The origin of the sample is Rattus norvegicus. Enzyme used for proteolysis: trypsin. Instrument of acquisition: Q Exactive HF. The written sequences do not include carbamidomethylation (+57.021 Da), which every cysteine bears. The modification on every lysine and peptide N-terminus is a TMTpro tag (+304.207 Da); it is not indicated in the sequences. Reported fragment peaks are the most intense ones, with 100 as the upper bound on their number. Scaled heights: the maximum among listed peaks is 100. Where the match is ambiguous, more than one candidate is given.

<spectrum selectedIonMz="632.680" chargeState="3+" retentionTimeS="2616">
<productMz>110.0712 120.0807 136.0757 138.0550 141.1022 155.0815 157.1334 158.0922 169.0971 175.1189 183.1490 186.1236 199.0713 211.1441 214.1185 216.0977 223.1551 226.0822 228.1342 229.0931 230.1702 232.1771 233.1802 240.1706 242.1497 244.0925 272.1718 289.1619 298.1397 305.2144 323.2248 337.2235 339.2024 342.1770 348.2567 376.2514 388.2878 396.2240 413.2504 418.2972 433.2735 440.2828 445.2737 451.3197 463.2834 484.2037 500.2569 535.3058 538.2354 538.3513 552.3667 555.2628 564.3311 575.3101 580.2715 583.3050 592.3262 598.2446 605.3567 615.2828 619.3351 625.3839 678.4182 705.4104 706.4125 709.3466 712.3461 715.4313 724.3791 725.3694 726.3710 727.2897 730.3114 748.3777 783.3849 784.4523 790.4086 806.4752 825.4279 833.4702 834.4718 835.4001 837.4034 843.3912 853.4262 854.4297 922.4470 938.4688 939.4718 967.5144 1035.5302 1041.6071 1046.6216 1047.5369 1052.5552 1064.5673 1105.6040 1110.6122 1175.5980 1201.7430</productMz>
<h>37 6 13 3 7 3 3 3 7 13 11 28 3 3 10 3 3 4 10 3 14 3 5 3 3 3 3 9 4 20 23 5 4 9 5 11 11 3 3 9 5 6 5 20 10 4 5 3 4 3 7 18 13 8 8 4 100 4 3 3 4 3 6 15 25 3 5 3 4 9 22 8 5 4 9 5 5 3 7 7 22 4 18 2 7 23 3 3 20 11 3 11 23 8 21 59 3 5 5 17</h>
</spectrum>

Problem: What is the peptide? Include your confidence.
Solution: ASEIQPLQGIHENR [99%]

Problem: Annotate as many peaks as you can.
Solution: immonium H 110.0712; y1-NH3 158.0922; y1 175.1189; y2 289.1619; intact tag 305.2144; internal IQP 339.2024; a1 348.2567; b1 376.2514; internal PLQG 396.2240; b2-H2O 445.2737; b2 463.2834; y4-NH3 538.2354; y4 555.2628; a3 564.3311; b3 592.3262; b4 705.4104; y6 725.3694; b5 833.4702; y7 853.4262

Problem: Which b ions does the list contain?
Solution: b1, b2, b3, b4 and b5.